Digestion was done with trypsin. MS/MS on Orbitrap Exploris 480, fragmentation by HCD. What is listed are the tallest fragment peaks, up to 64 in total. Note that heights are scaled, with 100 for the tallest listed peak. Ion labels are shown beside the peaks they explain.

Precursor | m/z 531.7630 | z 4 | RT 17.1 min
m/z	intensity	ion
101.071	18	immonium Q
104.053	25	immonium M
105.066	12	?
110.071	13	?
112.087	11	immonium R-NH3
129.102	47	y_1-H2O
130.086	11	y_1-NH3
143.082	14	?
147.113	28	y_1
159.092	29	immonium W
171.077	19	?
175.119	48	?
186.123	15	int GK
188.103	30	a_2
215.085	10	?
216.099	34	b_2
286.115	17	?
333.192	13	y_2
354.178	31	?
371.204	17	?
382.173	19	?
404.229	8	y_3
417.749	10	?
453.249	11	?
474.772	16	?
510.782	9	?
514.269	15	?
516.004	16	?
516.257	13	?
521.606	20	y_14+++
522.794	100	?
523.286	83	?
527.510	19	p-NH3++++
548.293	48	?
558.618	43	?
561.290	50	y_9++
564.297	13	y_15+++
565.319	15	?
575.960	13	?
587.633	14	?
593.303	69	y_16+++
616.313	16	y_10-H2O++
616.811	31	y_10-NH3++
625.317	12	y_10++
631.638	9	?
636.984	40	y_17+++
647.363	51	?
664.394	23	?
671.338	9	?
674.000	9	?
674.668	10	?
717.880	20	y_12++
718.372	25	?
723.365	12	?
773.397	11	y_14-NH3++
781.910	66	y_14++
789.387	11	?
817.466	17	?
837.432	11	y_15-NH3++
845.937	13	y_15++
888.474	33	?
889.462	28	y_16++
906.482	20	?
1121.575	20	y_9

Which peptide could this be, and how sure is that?
NTMSQGAGKQPSDRYVAWK [99%]
Looks chimeric with: GGNGLVSFRR/2 at m/z 531.79, with 175.119 (y_1), 286.115 (b_4), 565.319 (y_4), 664.394 (y_5), 888.474 (b_9)